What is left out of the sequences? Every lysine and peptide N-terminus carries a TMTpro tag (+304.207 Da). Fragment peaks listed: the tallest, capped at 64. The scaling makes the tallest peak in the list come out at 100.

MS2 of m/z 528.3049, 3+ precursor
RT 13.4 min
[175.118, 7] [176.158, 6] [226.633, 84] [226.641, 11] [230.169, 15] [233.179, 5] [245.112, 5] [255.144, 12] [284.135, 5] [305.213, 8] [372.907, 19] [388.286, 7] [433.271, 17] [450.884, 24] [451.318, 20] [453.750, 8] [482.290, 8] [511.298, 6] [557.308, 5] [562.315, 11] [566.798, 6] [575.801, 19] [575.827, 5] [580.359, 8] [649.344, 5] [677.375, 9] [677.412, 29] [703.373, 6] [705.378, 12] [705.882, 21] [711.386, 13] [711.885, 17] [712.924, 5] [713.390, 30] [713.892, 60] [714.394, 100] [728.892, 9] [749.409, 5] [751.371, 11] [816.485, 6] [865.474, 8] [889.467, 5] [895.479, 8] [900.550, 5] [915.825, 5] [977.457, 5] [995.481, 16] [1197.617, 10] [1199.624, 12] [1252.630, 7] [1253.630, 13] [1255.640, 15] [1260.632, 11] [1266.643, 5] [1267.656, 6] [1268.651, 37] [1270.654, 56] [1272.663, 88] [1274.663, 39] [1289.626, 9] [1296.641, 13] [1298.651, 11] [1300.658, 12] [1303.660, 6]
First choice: QESTRPEK - 0.90
Molecular formula: C55[13C]14H117N15[15N]4O22 | Protein match: Tripartite motif-containing 55 (Trim55, G3X8Y1) | Position in protein: 110-117 | Organism: Mus musculus | Observed mass: 1581.893 Da | Order taken from the database: T4-R5
Peak labels:
| m/z | ion |
|---|---|
| 305.213 | cleaved tag |
| 433.271 | b1 |
| 451.318 | y1 |
| 453.750 | b5++ |
| 511.298 | y6++ |
| 562.315 | b2 |
| 566.798 | b7++ |
| 580.359 | y2 |
| 649.344 | b3 |
| 677.412 | y3 |
| 816.485 | y4-NH3 |
| 889.467 | b5-NH3 |

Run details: The material is from Mus musculus. Sample conditions: run type: fraction series; material: soleus muscle; fraction: 54. Proteins were proteolysed with trypsin. Spectra were acquired by HCD fragmentation; the instrument was Orbitrap Exploris 480.